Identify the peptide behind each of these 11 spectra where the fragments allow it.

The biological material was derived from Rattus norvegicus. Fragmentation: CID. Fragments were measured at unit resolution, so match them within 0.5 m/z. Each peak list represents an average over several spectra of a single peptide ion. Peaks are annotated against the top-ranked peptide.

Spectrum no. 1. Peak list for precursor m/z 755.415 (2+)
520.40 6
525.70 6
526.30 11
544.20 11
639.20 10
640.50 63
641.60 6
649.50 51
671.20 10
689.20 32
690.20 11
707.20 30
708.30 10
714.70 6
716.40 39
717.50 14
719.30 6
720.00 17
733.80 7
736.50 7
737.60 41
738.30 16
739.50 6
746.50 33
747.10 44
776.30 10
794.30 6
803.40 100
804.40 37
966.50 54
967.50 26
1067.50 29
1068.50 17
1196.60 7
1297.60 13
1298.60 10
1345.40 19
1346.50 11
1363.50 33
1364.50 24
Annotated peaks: 520.40: y(4), 716.40: y(6), 803.40: y(7), 966.50: y(8), 1067.50: y(9), 1196.60: y(10), 1297.60: y(11), 649.50: y(11)^2, 544.20: b(5), 707.20: b(6), 794.30: b(7), 526.30: b(5)-H2O, 689.20: b(6)-H2O, 776.30: b(7)-H2O, 746.50: parent-H2O^2, 690.20: b(6)-H2O iso1, 708.30: b(6) iso1, 717.50: y(6) iso1, 804.40: y(7) iso1, 967.50: y(8) iso1, 1068.50: y(9) iso1, 1298.60: y(11) iso1
Peptide call: LVTETYSPVM(ox)LIK, probability 0.99
From protein: Xaa-Pro aminopeptidase 2 (Xpnpep2, Q99MA2)
Position in protein: 342-354

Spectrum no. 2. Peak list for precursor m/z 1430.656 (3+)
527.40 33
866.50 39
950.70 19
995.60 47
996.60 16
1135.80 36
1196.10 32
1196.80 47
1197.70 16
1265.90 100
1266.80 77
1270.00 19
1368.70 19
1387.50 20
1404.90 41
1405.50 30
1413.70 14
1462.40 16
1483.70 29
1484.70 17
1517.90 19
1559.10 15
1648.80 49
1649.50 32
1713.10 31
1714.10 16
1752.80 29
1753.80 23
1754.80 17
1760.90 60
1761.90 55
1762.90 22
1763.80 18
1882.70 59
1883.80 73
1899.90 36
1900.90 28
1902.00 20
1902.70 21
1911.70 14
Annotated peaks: 527.40: y(5), 866.50: y(8), 995.60: y(9), 1368.70: y(12), 1483.70: y(13), 1752.80: y(16), 1899.90: y(17), 950.70: y(17)^2, 1135.80: y(21)^2, 1265.90: y(23)^2, 1760.90: b(15), 1196.10: b(21)^2, 1270.00: b(22)^2, 1713.10: b(30)^2, 1882.70: b(33)^2, 1517.90: b(13) or b(27)-NH3^2, 996.60: y(9) iso1, 1484.70: y(13) iso1, 1753.80: y(16) iso1, 1761.90: b(15) iso1, 1900.90: y(17) iso1
Peptide call: LKIDEFESNVNEVKDPYPSADFPGDDEEDEPEIPASPR, probability 0.90
From protein: Voltage-dependent L-type calcium channel subunit alpha-1S (Cacna1s, Q02485)
Position in protein: 720-757

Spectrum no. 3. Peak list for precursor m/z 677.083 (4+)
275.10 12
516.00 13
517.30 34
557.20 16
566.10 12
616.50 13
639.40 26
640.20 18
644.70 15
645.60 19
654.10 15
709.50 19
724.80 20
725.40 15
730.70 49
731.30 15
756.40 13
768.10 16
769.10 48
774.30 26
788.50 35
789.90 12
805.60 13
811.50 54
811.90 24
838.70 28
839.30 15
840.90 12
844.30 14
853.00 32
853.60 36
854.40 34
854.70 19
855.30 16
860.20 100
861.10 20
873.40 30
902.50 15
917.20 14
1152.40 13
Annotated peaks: 275.10: y(2), 517.30: y(4), 616.50: y(5), 873.40: y(7), 566.10: y(9)^2, 709.50: y(12)^2, 838.70: y(14)^2, 1152.40: y(19)^2, 769.10: y(19)^3, 840.90: y(21)^3, 860.20: y(22)^3, 774.30: b(7), 516.00: b(9)^2, 788.50: b(14)^2, 853.00: b(15)^2, 917.20: b(16)^2, 811.50: b(21)^3, 756.40: b(7)-H2O, 644.70: b(11)^2 or y(16)^3, 730.70: y(18)^3 or b(19)^3, 902.50: b(8) or y(15)^2
Peptide call: KGTDDKEQKEEASEEKEQVLEQK, probability 0.99
From protein: Microtubule-associated protein 1A (Map1a, P34926)
Position in protein: 1492-1514

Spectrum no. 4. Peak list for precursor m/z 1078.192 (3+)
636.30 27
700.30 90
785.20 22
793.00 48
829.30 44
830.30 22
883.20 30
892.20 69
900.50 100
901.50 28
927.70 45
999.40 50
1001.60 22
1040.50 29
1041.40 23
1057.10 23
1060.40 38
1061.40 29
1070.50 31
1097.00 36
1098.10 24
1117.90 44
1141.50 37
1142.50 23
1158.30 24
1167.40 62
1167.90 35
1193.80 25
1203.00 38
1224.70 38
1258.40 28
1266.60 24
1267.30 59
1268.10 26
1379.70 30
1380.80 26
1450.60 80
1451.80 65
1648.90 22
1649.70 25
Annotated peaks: 700.30: y(6), 829.30: y(7), 900.50: y(8), 999.40: y(9), 1070.50: y(10), 1141.50: y(11), 793.00: y(15)^2, 892.20: y(17)^2, 927.70: y(18)^2, 1097.00: y(21)^2, 1224.70: y(24)^2, 785.20: b(7), 1040.50: b(10), 1266.60: b(12), 1379.70: b(13), 1450.60: b(14), 1648.90: b(16), 1117.90: b(22)^2, 1167.40: b(23)^2, 1203.00: b(24)^2, 1267.30: b(25)^2, 1158.30: b(23)-H2O^2, 1193.80: b(24)-H2O^2, 1258.40: b(25)-H2O^2 or b(25)-NH3^2, 830.30: y(7) iso1, 901.50: y(8) iso1, 1041.40: b(10) iso1, 1142.50: y(11) iso1, 1380.80: b(13) iso1
Peptide call: LGAEEERPGTPELAPTPM(ox)QAAAVAEPM(ox)PSPR, probability 0.90
From protein: SH3 and multiple ankyrin repeat domains protein 3 (Shank3, Q9JLU4)
Position in protein: 1226-1256

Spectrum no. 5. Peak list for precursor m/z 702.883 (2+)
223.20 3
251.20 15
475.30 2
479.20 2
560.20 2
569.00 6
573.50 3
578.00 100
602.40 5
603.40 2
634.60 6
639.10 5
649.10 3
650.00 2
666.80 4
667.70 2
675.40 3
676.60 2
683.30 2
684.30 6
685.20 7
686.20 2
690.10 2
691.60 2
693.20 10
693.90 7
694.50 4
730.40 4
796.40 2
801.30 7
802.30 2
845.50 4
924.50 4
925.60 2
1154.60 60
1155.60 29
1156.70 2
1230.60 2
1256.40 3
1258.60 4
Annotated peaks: 730.40: y(6), 845.50: y(7), 1154.60: y(10), 578.00: y(10)^2, 634.60: y(11)^2, 251.20: b(2), 560.20: b(5), 675.40: b(6), 1230.60: b(11), 223.20: a(2), 693.90: parent-H2O^2, 1155.60: y(10) iso1
Peptide call: HLPPDDLSQVKR, probability 0.90
From protein: Beta-ureidopropionase (Upb1, Q03248)
Position in protein: 16-27

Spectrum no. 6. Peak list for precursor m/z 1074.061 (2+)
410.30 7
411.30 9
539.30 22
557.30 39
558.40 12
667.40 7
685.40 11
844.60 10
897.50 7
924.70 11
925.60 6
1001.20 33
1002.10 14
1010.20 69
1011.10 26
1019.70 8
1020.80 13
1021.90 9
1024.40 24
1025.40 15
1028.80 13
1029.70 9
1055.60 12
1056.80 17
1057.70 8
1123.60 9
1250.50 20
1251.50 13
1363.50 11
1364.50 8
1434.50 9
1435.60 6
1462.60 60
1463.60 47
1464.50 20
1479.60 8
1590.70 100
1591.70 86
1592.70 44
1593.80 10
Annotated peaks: 557.30: y(5), 685.40: y(6), 897.50: y(8), 1123.60: y(10), 924.70: y(15)^2, 1024.40: b(7), 1250.50: b(9), 1363.50: b(10), 1462.60: b(11), 1590.70: b(12), 1001.20: b(16)^2, 539.30: y(5)-H2O, 667.40: y(6)-H2O, 844.60: y(14)^2 or b(13)^2, 558.40: y(5) iso1, 1025.40: b(7) iso1, 1251.50: b(9) iso1, 1364.50: b(10) iso1, 1463.60: b(11) iso1, 1591.70: b(12) iso1
Peptide call: LWC(cam)TC(cam)FRPELVKPALEK, probability 0.99

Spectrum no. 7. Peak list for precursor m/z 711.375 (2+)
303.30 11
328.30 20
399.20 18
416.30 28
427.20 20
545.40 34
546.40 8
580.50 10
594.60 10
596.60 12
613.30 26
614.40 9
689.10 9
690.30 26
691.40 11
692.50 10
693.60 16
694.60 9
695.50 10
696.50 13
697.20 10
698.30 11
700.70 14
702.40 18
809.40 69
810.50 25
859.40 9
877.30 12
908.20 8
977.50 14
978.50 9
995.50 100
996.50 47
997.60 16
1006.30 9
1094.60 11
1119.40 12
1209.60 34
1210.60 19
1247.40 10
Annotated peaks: 303.30: y(2), 416.30: y(3), 545.40: y(4), 809.40: y(6), 995.50: y(7), 1094.60: y(8), 1209.60: y(9), 328.30: b(3), 427.20: b(4), 613.30: b(5), 877.30: b(7), 1006.30: b(8), 1119.40: b(9), 690.30: y(5)-H2O, 977.50: y(7)-H2O, 696.50: b(6)-H2O, 859.40: b(7)-H2O, 399.20: a(4) or y(3)-NH3, 702.40: parent-H2O^2, 546.40: y(4) iso1, 614.40: b(5) iso1, 691.40: y(5)-H2O iso1, 810.50: y(6) iso1, 978.50: y(7)-H2O iso1, 996.50: y(7) iso1, 1210.60: y(9) iso1
Peptide call: LVDVWTYELQR, probability 0.99
From protein: UDP-glucuronosyltransferase 2B17 (Ugt2b17, P08542)
Position in protein: 93-103

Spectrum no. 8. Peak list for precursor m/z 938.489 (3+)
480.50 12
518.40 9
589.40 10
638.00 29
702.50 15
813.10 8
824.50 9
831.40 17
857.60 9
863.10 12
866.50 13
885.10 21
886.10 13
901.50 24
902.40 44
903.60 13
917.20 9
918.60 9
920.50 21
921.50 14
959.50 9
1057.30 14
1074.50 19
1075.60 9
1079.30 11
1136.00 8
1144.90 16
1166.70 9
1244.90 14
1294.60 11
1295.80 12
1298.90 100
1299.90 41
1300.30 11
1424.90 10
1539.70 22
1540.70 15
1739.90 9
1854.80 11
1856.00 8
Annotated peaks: 518.40: y(5), 589.40: y(6), 702.50: y(7), 831.40: y(8), 959.50: y(9), 480.50: y(9)^2, 1074.50: y(10), 638.00: y(12)^2, 824.50: y(15)^2, 1144.90: y(21)^2, 1244.90: y(23)^2, 1294.60: y(24)^2, 863.10: y(24)^3, 1166.70: b(11), 1295.80: b(12), 1424.90: b(13), 1539.70: b(14), 1739.90: b(16), 1854.80: b(17), 1298.90: b(24)^2, 1075.60: y(10) iso1, 1540.70: b(14) iso1, 1856.00: b(17) iso1
Peptide call: ILVSLLQAGRDEEDTVDKELAGQDAK, probability 0.99

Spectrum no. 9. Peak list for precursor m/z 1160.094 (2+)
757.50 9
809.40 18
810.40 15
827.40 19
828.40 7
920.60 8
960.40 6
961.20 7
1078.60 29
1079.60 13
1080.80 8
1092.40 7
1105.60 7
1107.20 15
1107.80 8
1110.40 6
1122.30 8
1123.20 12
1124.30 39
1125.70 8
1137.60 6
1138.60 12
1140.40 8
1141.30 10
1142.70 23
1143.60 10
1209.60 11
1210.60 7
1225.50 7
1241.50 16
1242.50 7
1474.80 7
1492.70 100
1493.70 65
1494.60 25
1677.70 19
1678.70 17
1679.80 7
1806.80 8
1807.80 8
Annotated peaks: 757.50: y(6), 920.60: y(7), 1078.60: y(9), 1209.60: y(10), 1492.70: y(12), 1677.70: y(14), 1806.80: y(15), 960.40: y(16)^2, 827.40: b(8), 1110.40: b(10), 1241.50: b(11), 1474.80: y(12)-H2O, 809.40: b(8)-H2O, 1092.40: b(10)-H2O, 828.40: b(8) iso1, 1079.60: y(9) iso1, 1210.60: y(10) iso1, 1242.50: b(11) iso1, 1493.70: y(12) iso1, 1678.70: y(14) iso1, 1807.80: y(15) iso1
Peptide call: GQTLLEGQPWMGTYLQDLLR, probability 0.90

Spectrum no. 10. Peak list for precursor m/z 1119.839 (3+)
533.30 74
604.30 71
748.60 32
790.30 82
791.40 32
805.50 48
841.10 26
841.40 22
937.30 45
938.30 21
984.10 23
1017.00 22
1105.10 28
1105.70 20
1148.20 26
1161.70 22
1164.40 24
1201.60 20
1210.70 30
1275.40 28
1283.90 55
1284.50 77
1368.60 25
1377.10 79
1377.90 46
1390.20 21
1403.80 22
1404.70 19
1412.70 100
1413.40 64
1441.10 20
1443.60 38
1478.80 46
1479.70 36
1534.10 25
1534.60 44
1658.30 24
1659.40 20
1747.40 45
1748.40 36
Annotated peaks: 533.30: y(4), 604.30: y(5), 790.30: y(7), 1747.40: y(15), 1443.60: y(25)^2, 1105.10: b(20)^2, 1284.50: b(23)^2, 1413.40: b(26)^2, 1275.40: b(23)-H2O^2, 1368.60: b(25)-H2O^2, 791.40: y(7) iso1, 1748.40: y(15) iso1
Peptide call: LSLSASFEALAIYFPCM(ox)NSFDDEDAADSRR, probability 0.60

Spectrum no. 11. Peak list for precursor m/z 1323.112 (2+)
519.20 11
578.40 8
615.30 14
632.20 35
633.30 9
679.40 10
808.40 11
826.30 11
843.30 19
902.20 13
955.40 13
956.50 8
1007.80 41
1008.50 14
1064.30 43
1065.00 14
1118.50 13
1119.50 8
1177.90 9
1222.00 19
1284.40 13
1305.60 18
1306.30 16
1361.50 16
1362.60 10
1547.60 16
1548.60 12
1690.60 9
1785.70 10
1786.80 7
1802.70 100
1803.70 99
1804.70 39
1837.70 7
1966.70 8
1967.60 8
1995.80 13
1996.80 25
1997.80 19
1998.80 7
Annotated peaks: 578.40: y(5), 679.40: y(6), 808.40: y(7), 955.40: y(8), 1118.50: y(9), 1361.50: y(11), 1547.60: y(12), 1802.70: y(15), 902.20: y(15)^2, 1007.80: y(17)^2, 1064.30: y(18)^2, 1177.90: y(20)^2, 519.20: b(4), 632.20: b(5), 843.30: b(7), 1284.40: b(11), 1690.60: b(14), 1837.70: b(15), 1966.70: b(16), 1785.70: y(15)-NH3, 1995.80: y(17)-H2O, 1996.80: y(17)-NH3, 615.30: b(5)-NH3, 826.30: b(7)-NH3, 633.30: b(5) iso1, 956.50: y(8) iso1, 1119.50: y(9) iso1, 1362.60: y(11) iso1, 1548.60: y(12) iso1, 1786.80: y(15)-NH3 iso1, 1803.70: y(15) iso1, 1967.60: b(16) iso1, 1997.80: y(17)-NH3 iso1
Peptide call: MC(cam)QVLPNPGTWNEYFETFINGK, probability 0.99
From protein: Sulfotransferase 1C2A (Sult1c2a, Q9WUW9)
Position in protein: 146-167